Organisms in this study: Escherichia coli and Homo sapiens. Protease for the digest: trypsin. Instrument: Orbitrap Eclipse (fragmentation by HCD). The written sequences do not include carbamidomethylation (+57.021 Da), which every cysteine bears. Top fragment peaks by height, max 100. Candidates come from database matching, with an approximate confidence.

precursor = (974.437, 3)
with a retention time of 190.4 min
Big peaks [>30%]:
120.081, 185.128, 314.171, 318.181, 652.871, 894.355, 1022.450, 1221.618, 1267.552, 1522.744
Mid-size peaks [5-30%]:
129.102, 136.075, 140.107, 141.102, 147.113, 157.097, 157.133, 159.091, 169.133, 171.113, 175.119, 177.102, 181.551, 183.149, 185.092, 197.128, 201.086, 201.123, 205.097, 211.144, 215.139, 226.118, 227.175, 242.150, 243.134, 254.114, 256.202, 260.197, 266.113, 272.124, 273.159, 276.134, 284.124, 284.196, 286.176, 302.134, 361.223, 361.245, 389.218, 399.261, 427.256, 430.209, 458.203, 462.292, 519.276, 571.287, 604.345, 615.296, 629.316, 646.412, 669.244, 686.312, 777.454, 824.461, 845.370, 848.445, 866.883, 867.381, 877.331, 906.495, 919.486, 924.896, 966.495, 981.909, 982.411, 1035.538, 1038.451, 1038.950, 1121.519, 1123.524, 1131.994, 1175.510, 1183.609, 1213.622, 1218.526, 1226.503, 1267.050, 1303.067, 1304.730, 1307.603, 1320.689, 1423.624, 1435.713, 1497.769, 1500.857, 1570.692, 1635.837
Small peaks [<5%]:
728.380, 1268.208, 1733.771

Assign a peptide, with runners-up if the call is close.
IGFAPSSWIDDYFDWVKPQSSCCR
ID confidence: 0.99

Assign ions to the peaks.
175.119 = y1; 669.244 = y5; 894.355 = y7; 1022.450 = y8; 1121.519 = y9; 1307.603 = y10; 866.883 = y13++; 981.909 = y15++; 1038.451 = y16++; 1218.526 = y19++; 1267.050 = y20++; 171.113 = b2; 318.181 = b3; 389.218 = b4; 877.331 = y7-NH3; 361.223 = a4; 254.114 = PSS-H2O internal; 272.124 = PSS internal; 276.134 = GFA internal; 458.203 = PSSW internal; 571.287 = PSSWI internal; 686.312 = PSSWID internal; 120.081 = imm F; 136.075 = imm Y; 159.091 = imm W; 982.411 = y15++ iso1; 1038.950 = y16++ iso1

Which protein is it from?
NPC intracellular cholesterol transporter 1 (NPC1, O15118, Homo sapiens), residues 935 to 958.

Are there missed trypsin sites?
No.